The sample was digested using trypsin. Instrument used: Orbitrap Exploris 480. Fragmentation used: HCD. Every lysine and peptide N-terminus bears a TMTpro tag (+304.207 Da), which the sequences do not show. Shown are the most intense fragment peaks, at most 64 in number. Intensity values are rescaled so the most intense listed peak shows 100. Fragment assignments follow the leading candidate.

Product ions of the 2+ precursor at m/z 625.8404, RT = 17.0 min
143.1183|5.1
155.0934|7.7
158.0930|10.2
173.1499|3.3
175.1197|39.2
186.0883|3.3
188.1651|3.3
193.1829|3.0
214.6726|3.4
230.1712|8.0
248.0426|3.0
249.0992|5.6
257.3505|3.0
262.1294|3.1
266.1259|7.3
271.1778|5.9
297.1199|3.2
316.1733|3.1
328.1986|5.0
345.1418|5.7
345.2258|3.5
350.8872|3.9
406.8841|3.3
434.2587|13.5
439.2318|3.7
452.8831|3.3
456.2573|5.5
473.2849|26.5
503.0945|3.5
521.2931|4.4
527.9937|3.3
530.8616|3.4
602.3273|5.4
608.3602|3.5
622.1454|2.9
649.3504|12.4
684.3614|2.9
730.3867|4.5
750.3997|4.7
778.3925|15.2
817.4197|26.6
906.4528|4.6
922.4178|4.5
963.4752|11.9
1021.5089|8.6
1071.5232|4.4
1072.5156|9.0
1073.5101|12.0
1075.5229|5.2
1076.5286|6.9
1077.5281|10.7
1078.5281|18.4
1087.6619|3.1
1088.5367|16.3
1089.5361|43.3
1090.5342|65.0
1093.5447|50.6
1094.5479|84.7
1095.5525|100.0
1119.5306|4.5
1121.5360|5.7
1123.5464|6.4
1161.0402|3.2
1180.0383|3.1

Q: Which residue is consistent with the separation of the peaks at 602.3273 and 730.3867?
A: Peak-to-peak difference 128.0594; matches glutamine (Q), residue mass 128.0586.

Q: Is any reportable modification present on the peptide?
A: Modifications to report: none.

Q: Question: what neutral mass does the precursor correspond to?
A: In daltons, 1249.666, from (m/z − 1.00728) × 2.

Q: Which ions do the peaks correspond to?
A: 158.0930 y1-NH3, 175.1197 y1, 271.1778 y2-NH3, 328.1986 y3-NH3, 345.1418 int. SQE, 345.2258 y3, 434.2587 b1, 456.2573 y4-NH3, 473.2849 y4, 521.2931 b2, 602.3273 y5, 649.3504 b3, 730.3867 y6, 750.3997 a4, 778.3925 b4, 817.4197 y7, 906.4528 b5, 963.4752 b6

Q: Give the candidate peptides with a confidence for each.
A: ESQEQGLR - very high, 99%